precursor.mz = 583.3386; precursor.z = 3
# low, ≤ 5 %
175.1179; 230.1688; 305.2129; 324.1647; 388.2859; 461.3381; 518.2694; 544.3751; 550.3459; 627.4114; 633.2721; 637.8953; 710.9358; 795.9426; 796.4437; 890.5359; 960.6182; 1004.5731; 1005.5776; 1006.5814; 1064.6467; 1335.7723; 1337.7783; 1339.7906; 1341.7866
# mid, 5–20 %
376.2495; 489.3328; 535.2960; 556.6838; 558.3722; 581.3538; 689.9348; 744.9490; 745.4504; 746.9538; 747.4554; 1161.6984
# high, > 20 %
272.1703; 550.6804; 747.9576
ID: [TMTpro]-ALPPK[TMTpro]PPS[Phospho]PR [very strong]
Modified residues: a TMTpro tag on the N-terminus, a TMTpro tag on K5 and phosphorylation on S8
Elemental formula: C65[13C]14H133N16[15N]4O21P
Error: -5.9 ppm
Explained intensity: 65%
Bonds covered: 5 of 9
Precursor neutral mass: 1746.994 Da
Termini: one end was not made by the enzyme
Residues the ladder does not order: P3-K5, P6-S8
Fragment assignments:
175.12,y1
272.17,y2
633.27,y5
376.25,b1
489.33,b2
558.37,b5++
535.30,y5-H3PO4
1064.65,y7-H3PO4
1161.70,y8-H3PO4
581.35,y8-H3PO4++
637.90,y9-H3PO4++
689.93,b8-H3PO4++
461.34,a2
550.68,p-H3PO4+++
627.41,PPK[TMTpro] internal
305.21,tag ion

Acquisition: TMT-labelled peptides enriched for phosphopeptides (pS/pT/pY), fractionated, analysed by LC-MS with a 180 min gradient. The enzyme used for digestion was trypsin. Spectra were acquired by HCD fragmentation.